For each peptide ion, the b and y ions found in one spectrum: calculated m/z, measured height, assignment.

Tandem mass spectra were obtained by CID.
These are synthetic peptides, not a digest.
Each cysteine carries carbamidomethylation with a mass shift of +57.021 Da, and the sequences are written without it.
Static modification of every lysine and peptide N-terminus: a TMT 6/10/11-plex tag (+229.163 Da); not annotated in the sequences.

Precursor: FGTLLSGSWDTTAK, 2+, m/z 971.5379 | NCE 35
  376.276 27 [y1]
  377.239 13 [b1]
  434.260 11 [b2]
  447.313 17 [y2]
  535.308 34 [b3]
  548.361 15 [y3]
  648.392 48 [b4]
  649.408 100 [y4]
  761.476 61 [b5]
  764.435 20 [y5]
  848.508 32 [b6]
  905.529 14 [b7]
  950.514 17 [y6]
  992.561 17 [b8]
  1037.547 13 [y7]
  1094.568 36 [y8]
  1178.641 7 [b9]
  1181.600 66 [y9]
  1293.668 66 [b10]
  1294.684 63 [y10]
  1394.715 5 [b11]
  1407.768 14 [y11]
  1495.763 6 [b12]
  1508.816 3 [y12]
  1565.837 17 [y13]
  1566.800 15 [b13]

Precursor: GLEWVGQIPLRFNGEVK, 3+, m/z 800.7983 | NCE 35
  287.192 8 [b1]
  376.276 37 [y1]
  400.276 16 [b2]
  475.344 34 [y2]
  529.318 58 [b3]
  539.814 5 [y7^2]
  596.356 5 [y8^2]
  604.387 5 [y3]
  644.882 55 [y9^2]
  661.408 18 [y4]
  701.424 24 [y10^2]
  715.398 50 [b4]
  739.938 16 [b11^2]
  765.454 37 [y11^2]
  775.451 26 [y5]
  793.964 24 [y12^2]
  813.472 5 [b12^2]
  814.466 37 [b5]
  843.499 39 [y13^2]
  870.493 16 [b13^2]
  871.488 16 [b6]
  899.004 8 [b14^2]
  922.520 29 [y6]
  936.538 100 [y14^2]
  963.525 79 [b15^2]
  999.546 47 [b7]
  1001.060 45 [y15^2]
  1013.060 26 [b16^2]
  1057.602 24 [y16^2]
  1078.621 3 [y7]
  1112.630 50 [b8]
  1288.757 11 [y9]
  1586.922 5 [y12]

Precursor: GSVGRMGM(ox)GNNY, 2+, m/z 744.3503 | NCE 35
  374.224 33 [b2]
  473.292 67 [b3]
  653.813 100 [b11^2]
  686.415 33 [b5]
  1015.408 33 [y9]

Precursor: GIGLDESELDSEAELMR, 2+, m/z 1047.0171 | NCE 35
  400.276 8 [b2]
  419.243 7 [y3]
  457.297 10 [b3]
  548.286 2 [y4]
  570.381 10 [b4]
  619.323 20 [y5]
  685.408 69 [b5]
  748.366 3 [y6]
  814.451 21 [b6]
  835.398 100 [y7]
  901.483 8 [b7]
  950.425 10 [y8]
  1030.525 18 [b8]
  1063.509 13 [y9]
  1143.609 11 [b9]
  1192.551 6 [y10]
  1258.636 77 [b10]
  1279.583 20 [y11]
  1345.668 3 [b11]
  1408.626 48 [y12]
  1474.711 10 [b12]
  1523.653 11 [y13]
  1545.748 4 [b13]
  1636.737 3 [y14]
  1674.791 8 [b14]
  1693.759 12 [y15]
  1787.875 4 [b15]
  1806.843 3 [y16]
  1918.915 4 [b16]

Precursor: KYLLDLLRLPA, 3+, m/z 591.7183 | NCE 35
  187.108 5 [y2]
  294.218 10 [b1^2]
  300.192 2 [y3]
  375.749 24 [b2^2]
  432.291 43 [b3^2]
  456.293 3 [y4]
  488.833 15 [b4^2]
  546.347 100 [b5^2]
  569.377 9 [y5]
  602.889 18 [b6^2]
  659.431 20 [b7^2]
  682.461 56 [y6]
  737.482 12 [b8^2]
  750.491 2 [b2]
  794.024 7 [b9^2]
  797.488 19 [y7]
  863.576 1 [b3]
  910.572 17 [y8]
  1023.656 4 [y9]
  1091.687 2 [b5]
  1186.719 5 [y10]

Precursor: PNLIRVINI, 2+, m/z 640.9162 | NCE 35
  246.145 3 [y2]
  412.271 17 [b5^2]
  441.266 6 [b2]
  461.805 8 [b6^2]
  518.347 17 [b7^2]
  554.350 20 [b3]
  575.369 100 [b8^2]
  614.398 6 [y5]
  667.434 10 [b4]
  727.482 7 [y6]
  823.535 2 [b5]
  840.567 4 [y7]
  922.604 3 [b6]
  954.609 3 [y8]
  1035.688 5 [b7]

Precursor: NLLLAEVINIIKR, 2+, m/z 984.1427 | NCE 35
  344.213 26 [b1]
  457.297 35 [b2]
  532.377 3 [y2]
  542.874 13 [y7^2]
  570.381 81 [b3]
  642.914 4 [y9^2]
  645.461 10 [y3]
  683.465 63 [b4]
  699.456 3 [y10^2]
  754.502 54 [b5]
  755.998 8 [y11^2]
  758.545 19 [y4]
  812.540 4 [y12^2]
  872.588 26 [y5]
  883.545 76 [b6]
  897.087 51 [b12^2]
  1084.740 45 [y7]
  1095.698 16 [b8]
  1209.740 23 [b9]
  1213.783 40 [y8]
  1284.820 67 [y9]
  1322.824 10 [b10]
  1397.904 100 [y10]
  1435.909 4 [b11]
  1510.988 29 [y11]
  1624.072 16 [y12]
  1793.167 29 [b12]

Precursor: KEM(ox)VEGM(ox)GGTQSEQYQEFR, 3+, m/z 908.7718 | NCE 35
  322.187 11 [y2]
  546.312 22 [b5^2]
  579.289 11 [y4]
  742.352 22 [y5]
  755.886 22 [b10^2]
  819.915 22 [b11^2]
  863.506 11 [b3]
  870.410 22 [y6]
  881.870 100 [y15^2]
  927.953 22 [b13^2]
  991.982 11 [b14^2]
  999.453 22 [y7]
  1073.513 11 [b15^2]
  1086.485 44 [y8]
  1137.543 22 [b16^2]
  1202.064 22 [b17^2]
  1214.544 11 [y9]
  1429.634 11 [y12]

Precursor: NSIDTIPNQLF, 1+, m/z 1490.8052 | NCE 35
  431.245 2 [b2]
  544.329 7 [b3]
  618.325 4 [y5]
  659.356 56 [b4]
  760.404 48 [b5]
  873.488 100 [b6]
  970.541 2 [b7]
  1084.584 5 [b8]
  1212.642 16 [b9]
  1325.726 25 [b10]